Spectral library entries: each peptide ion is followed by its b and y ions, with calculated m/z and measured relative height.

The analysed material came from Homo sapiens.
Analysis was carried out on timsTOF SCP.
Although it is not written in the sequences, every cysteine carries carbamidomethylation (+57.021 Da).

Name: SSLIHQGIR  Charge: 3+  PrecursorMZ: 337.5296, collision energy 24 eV
288.20, 395 y2
305.67, 783 y5²⁺
345.22, 407 y3
362.22, 549 y6²⁺
473.28, 382 y4
610.34, 999 y5
723.43, 419 y6

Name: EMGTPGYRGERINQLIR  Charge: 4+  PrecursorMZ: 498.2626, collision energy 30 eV
401.29, 319 y3
529.35, 598 y4
549.82, 679 y9²⁺
643.39, 999 y5
737.92, 827 y12²⁺
756.47, 303 y6
865.48, 663 y15²⁺

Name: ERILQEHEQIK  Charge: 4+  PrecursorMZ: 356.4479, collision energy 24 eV
260.20, 566 y2
286.15, 543 b2
388.26, 237 y3
399.24, 502 b3
512.32, 173 b4
512.77, 999 y8²⁺
654.36, 525 y5

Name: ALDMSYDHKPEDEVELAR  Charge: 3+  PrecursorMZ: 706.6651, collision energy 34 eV
294.18, 48 y5²⁺
300.16, 684 b3
431.20, 240 b4
488.28, 449 y4
518.23, 278 b5
529.26, 481 y9²⁺
531.24, 353 b9²⁺
587.35, 320 y5
593.31, 438 y10²⁺
661.84, 630 y11²⁺
681.29, 315 b6
701.80, 481 b12²⁺
716.39, 390 y6
719.35, 572 y12²⁺
800.88, 614 y13²⁺
831.42, 769 y7
844.40, 395 y14²⁺
909.92, 726 y15²⁺
960.46, 358 y8
967.43, 999 y16²⁺
1057.52, 502 y9
1185.61, 305 y10

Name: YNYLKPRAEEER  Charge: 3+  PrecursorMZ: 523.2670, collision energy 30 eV
278.11, 498 b2
304.16, 498 y2
433.20, 593 y3
441.18, 373 b3
443.72, 705 y7²⁺
507.77, 999 y8²⁺
562.25, 228 y4
564.31, 572 y9²⁺
568.30, 357 b9²⁺
645.84, 647 y10²⁺
697.34, 531 b11²⁺
702.87, 514 y11²⁺

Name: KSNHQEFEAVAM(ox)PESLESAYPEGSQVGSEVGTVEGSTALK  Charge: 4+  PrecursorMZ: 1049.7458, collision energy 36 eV
331.23, 535 y3
519.31, 478 y5
531.30, 999 y11²⁺
576.34, 732 y6
694.82, 471 b12²⁺
705.38, 535 y7
962.52, 654 y10
1051.48, 929 b19²⁺
1133.01, 676 b20²⁺

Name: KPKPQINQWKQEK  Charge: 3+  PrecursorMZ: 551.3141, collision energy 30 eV
226.15, 678 b2
346.73, 551 b6²⁺
403.75, 328 b7²⁺
404.21, 397 y3
423.73, 383 y6²⁺
467.78, 376 b8²⁺
480.75, 288 y7²⁺
532.31, 412 y4
537.29, 427 y8²⁺
560.82, 405 b9²⁺
579.36, 259 b5
649.85, 999 y10²⁺
688.89, 266 b11²⁺
692.45, 164 b6
713.89, 197 y11²⁺
718.39, 292 y5
762.42, 525 y12²⁺
806.49, 394 b7
846.45, 390 y6
960.49, 182 y7

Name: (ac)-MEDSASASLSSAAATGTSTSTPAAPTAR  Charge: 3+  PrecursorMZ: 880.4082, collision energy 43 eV
246.16, 360 y2
303.10, 819 b2
342.20, 720 y7²⁺
347.20, 383 y3
392.72, 488 y8²⁺
418.13, 593 b3
444.26, 796 y4
505.16, 616 b4
515.29, 633 y5
576.20, 261 b5
586.33, 209 y6
663.23, 378 b6
683.38, 831 y7
695.35, 790 y15²⁺
734.27, 500 b7
784.43, 999 y8
821.30, 575 b8
871.46, 796 y9
972.51, 407 y10
1059.54, 296 y11
1160.59, 139 y12
1217.61, 302 y13
1318.66, 412 y14